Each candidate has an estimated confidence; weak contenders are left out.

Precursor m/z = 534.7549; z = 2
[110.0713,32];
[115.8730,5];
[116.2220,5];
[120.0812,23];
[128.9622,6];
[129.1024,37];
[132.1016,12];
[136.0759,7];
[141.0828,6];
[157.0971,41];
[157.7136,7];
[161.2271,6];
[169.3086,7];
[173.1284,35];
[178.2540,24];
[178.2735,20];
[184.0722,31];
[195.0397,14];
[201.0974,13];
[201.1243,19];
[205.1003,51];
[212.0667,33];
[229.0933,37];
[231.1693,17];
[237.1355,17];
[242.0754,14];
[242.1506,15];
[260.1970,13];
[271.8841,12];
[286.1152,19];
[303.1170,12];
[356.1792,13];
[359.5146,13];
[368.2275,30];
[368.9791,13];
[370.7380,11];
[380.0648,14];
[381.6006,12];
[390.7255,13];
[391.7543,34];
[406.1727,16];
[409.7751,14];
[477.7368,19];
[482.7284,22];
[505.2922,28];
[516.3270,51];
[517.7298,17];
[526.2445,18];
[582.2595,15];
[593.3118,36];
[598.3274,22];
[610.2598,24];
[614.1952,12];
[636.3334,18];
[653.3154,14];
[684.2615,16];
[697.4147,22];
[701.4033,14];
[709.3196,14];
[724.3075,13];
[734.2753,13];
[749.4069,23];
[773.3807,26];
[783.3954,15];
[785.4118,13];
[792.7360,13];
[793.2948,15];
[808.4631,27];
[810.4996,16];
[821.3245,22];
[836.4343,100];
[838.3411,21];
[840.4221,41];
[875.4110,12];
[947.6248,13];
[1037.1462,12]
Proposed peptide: NNGFMHHVL
Match probability: 99%
Also possible: none found
Calculated monoisotopic mass: 1067.4971 Da | Mass error: -1.7 ppm | Protein match: Phosphatidylinositol 3,4,5-trisphosphate-dependent Rac exchanger 1 protein (PREX1, Q8TCU6) | Residues: 573-581 | Taxon: Homo sapiens | Order not fixed by the main ion series: none
Peak identities: 840.4221 [y7], 229.0933 [b2], 212.0667 [b2-17], 110.0713 [immonium H], 368.2275 [y3], 505.2922 [y4], 120.0812 [immonium F], 821.3245 [b7-17], 838.3411 [b7], 477.7368 [y8(2+)], 286.1152 [b3], 526.2445 [precursor-17(2+)], 636.3334 [y5], 231.1693 [y2], 684.2615 [b6-17], 783.3954 [y6], 201.0974 [a2], 132.1016 [y1]

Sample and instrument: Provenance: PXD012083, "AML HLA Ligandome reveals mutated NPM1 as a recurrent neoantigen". Source species: Homo sapiens. The sample: clinical group: acute myeloid leukemia; extract: HLA-bound peptides (immunoprecipitation). The peptides under study were measured in the absence of a protease digestion step. Fragmentation method: HCD.